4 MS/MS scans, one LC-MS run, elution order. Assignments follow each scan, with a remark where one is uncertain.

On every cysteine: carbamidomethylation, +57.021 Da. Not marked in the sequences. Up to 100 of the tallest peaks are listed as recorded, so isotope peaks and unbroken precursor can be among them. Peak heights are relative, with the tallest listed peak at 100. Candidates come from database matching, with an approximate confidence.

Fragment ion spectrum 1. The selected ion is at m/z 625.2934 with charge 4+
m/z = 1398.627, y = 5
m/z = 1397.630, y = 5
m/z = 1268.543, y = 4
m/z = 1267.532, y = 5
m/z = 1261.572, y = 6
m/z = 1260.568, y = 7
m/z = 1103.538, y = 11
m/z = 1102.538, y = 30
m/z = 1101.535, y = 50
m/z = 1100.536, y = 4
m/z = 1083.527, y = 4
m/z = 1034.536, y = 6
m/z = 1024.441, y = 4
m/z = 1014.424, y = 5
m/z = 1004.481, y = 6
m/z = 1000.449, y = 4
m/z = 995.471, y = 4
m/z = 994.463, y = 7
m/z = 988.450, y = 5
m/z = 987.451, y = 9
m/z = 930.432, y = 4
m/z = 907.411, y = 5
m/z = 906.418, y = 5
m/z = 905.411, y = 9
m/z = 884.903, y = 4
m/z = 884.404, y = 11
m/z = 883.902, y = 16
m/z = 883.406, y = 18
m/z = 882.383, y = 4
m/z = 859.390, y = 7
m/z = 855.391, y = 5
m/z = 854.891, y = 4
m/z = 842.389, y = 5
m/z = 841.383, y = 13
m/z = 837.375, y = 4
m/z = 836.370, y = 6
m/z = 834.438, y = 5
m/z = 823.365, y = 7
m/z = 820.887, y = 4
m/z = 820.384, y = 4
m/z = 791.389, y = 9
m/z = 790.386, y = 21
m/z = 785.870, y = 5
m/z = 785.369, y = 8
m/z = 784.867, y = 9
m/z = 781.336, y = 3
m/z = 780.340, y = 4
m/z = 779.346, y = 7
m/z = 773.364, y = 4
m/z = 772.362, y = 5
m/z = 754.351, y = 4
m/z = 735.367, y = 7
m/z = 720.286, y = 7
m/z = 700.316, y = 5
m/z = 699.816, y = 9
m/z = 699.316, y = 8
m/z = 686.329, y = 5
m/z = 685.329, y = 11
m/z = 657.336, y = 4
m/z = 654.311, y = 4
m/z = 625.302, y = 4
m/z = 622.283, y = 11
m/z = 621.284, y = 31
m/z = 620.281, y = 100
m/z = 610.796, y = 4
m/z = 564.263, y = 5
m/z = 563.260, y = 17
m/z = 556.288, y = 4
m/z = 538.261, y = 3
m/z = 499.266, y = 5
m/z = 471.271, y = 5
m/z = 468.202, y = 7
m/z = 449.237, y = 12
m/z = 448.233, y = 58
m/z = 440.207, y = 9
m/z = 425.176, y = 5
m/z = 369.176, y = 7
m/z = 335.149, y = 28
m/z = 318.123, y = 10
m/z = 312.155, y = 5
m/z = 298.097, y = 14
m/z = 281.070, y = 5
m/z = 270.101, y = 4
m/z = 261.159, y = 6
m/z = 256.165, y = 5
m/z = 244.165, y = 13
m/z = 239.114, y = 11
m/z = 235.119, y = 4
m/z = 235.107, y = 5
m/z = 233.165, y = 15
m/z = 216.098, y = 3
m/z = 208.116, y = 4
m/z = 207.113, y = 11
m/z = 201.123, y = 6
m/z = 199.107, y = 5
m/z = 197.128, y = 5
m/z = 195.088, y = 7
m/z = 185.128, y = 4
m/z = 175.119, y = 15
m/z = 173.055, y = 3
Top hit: unknown

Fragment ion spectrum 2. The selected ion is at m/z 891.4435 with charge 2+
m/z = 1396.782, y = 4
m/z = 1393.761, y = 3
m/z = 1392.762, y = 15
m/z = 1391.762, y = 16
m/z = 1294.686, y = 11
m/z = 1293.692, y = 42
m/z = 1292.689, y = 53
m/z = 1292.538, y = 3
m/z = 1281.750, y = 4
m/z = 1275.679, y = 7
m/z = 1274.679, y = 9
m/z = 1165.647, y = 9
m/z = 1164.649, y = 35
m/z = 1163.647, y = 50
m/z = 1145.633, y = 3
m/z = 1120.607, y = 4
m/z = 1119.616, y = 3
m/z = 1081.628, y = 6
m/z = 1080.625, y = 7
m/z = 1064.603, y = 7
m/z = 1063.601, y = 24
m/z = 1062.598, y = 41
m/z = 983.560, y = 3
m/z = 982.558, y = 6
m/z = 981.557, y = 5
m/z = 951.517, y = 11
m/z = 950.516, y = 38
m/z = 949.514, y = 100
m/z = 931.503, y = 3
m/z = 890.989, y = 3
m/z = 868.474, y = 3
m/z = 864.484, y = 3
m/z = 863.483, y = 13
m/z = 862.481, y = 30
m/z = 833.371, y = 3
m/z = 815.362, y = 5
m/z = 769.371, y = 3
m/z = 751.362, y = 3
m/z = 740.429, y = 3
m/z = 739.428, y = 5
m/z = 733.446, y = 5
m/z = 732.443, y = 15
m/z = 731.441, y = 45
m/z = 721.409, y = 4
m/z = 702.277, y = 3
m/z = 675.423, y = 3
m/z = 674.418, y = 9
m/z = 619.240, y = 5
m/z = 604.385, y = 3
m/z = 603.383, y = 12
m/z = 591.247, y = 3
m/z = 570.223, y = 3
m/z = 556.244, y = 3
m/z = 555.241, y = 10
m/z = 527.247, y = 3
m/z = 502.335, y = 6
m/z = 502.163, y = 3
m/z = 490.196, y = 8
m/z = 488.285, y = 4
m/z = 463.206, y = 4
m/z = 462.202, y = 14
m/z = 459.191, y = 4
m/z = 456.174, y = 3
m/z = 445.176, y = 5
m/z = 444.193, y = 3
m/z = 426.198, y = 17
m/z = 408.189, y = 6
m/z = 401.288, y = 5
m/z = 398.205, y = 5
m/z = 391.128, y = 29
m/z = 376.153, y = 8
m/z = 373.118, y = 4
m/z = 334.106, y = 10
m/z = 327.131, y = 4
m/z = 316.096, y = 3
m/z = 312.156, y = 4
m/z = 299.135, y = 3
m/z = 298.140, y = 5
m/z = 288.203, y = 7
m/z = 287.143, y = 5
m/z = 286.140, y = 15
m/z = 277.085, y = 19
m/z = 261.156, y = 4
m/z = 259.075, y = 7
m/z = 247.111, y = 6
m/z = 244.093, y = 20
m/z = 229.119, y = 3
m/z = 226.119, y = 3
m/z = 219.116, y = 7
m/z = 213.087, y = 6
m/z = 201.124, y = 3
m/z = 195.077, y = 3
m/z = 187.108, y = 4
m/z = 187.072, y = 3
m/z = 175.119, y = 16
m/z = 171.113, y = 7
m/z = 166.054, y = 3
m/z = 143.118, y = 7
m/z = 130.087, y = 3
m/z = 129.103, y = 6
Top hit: unknown

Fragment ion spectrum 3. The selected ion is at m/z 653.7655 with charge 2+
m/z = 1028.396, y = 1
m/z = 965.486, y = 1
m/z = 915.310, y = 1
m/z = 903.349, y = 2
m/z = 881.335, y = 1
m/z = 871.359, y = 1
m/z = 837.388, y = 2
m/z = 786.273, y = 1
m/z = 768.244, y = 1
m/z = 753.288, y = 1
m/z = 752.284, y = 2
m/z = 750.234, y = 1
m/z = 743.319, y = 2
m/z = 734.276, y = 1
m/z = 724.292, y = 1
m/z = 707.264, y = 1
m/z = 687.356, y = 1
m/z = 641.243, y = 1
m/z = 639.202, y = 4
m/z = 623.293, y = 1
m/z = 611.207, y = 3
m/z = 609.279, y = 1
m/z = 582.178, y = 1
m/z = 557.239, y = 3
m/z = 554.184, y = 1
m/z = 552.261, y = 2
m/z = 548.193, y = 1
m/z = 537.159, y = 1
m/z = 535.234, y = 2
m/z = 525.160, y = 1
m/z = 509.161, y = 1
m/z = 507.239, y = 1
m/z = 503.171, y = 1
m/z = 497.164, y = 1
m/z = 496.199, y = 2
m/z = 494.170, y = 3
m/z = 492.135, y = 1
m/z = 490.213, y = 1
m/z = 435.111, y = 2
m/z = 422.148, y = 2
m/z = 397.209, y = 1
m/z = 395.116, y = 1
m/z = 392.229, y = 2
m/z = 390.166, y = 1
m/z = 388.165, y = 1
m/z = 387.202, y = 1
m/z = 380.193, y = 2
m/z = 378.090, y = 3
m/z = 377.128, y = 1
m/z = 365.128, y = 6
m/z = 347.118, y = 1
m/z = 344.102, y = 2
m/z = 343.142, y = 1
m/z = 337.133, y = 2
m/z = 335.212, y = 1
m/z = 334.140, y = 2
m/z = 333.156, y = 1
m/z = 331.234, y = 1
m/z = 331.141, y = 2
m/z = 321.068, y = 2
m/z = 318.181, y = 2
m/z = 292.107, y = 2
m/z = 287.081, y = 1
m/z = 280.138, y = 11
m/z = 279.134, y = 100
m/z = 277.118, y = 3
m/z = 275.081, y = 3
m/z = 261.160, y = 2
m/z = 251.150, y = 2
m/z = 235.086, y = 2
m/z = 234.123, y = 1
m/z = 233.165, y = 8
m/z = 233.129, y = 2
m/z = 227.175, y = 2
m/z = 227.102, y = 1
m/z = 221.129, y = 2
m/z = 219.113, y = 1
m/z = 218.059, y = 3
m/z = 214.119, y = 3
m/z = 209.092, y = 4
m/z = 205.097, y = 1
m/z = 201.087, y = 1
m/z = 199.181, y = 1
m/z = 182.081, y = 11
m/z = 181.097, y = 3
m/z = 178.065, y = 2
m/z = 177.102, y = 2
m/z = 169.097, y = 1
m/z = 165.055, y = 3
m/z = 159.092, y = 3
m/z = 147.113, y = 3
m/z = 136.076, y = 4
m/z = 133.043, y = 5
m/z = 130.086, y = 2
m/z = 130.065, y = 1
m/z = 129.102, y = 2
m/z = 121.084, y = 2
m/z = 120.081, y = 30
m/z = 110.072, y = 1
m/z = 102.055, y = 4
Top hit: unknown

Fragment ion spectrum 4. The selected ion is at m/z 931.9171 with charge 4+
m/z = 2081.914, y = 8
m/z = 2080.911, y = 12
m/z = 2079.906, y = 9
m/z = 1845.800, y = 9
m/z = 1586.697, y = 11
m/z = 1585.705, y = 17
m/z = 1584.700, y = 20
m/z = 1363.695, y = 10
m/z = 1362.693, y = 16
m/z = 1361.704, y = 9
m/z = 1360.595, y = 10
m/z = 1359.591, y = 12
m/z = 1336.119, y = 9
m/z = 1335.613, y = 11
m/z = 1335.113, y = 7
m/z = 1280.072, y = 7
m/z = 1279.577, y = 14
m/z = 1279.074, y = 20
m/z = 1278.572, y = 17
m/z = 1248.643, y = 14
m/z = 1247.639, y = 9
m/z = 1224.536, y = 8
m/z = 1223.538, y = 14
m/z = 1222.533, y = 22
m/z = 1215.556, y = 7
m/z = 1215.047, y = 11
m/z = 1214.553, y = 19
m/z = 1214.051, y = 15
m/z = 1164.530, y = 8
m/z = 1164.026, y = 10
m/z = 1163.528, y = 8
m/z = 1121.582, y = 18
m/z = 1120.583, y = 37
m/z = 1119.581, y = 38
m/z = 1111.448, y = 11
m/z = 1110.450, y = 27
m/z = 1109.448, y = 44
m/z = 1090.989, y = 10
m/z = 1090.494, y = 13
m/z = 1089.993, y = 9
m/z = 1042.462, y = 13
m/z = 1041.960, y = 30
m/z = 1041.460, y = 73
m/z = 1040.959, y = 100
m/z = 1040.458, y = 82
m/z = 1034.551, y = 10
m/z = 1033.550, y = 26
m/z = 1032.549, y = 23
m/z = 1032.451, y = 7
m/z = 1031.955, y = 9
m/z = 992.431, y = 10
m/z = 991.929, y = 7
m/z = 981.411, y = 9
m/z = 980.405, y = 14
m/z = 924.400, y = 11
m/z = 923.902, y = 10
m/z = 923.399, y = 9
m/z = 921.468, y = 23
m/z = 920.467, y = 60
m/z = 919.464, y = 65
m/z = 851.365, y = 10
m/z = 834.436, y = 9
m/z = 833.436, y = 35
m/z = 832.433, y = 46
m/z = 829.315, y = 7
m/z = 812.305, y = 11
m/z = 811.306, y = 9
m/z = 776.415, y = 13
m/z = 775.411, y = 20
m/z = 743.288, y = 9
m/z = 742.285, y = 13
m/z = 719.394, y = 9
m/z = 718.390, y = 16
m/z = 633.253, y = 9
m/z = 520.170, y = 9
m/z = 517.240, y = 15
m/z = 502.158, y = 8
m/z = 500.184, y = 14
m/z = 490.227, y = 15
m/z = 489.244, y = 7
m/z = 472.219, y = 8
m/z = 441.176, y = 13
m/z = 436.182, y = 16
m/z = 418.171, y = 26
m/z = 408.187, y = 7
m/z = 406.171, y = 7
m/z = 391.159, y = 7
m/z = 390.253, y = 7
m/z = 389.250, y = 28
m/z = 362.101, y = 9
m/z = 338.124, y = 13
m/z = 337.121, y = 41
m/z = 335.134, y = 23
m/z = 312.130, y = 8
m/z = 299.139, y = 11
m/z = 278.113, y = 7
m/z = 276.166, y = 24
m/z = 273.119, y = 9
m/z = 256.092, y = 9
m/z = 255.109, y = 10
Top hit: no confident match
Part of the spectrum fits: YGNTVDMDSALETFVPHSSSPQHIEECCGWLR (4+), giving b3 335.134, b4 436.182, y6 851.365, y7 980.405, y8 1109.448, y9 1222.533, y10 1359.591, y12 1584.700, y15 1845.800, y17 2079.906

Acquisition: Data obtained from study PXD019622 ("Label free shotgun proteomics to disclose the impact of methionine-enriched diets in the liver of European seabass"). The analysed material came from Dicentrarchus labrax. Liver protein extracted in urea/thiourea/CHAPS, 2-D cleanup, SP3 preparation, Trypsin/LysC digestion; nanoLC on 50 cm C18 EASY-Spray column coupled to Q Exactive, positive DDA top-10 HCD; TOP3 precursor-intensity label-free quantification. Sample conditions: material: liver; time: 85 days of feeding. Proteins were digested with trypsin. The mass spectrometer used for acquisition was Q Exactive.